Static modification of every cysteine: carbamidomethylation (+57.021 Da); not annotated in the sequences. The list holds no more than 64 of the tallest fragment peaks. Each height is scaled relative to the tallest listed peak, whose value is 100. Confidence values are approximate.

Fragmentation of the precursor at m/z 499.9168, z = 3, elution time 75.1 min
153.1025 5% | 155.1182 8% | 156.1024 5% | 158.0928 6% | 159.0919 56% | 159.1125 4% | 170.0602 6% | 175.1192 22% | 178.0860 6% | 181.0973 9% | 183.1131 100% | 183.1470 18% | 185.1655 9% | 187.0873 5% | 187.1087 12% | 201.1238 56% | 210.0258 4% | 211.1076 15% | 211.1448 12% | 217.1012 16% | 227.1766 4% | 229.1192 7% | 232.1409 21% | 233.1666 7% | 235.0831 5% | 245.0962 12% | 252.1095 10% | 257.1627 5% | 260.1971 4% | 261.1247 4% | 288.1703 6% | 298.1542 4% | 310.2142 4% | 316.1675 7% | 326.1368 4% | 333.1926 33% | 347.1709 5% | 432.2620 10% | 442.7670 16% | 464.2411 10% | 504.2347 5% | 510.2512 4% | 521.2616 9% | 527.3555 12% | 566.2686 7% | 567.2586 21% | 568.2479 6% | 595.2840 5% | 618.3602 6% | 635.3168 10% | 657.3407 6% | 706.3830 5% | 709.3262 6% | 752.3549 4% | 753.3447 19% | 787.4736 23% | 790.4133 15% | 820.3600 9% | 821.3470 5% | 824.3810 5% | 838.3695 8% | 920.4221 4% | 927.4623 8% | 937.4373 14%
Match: EVDINHGDSVVWK, 99%
Formula: C66H100N18O22 | Calculated mass: 1496.7260 Da | Precursor mass error: +1.7 ppm | Bond coverage: 7 of 12 | Source protein: Egg-specific protein (693022, Q17219) | Residues: 120-132 | Taxon: Bombyx mori | Observed mass: 1496.729 Da | Order not shown by the fragments: E1-V2, D3-I4, G7-D8, S9-V10, W12-K13
Assigned peaks: imm(W) (159.0919); a2+ (201.1238); b2-H2O+ (211.1076); b2+ (229.1192); y2-NH3+ (316.1675); b3-H2O+ (326.1368); y2+ (333.1926); y3+ (432.2620); y8++ (464.2411); y9++ (521.2616); y5+ (618.3602); y11++ (635.3168); y7+ (790.4133); y8+ (927.4623)

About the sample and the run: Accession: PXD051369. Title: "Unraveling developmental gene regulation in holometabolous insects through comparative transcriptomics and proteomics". Source organism: Bombyx mori. Recorded for this sample: material: whole animal; time: egg, freshly laid (white); stage: egg. Cleavage enzyme: trypsin. Instrument: Orbitrap Exploris 480, HCD.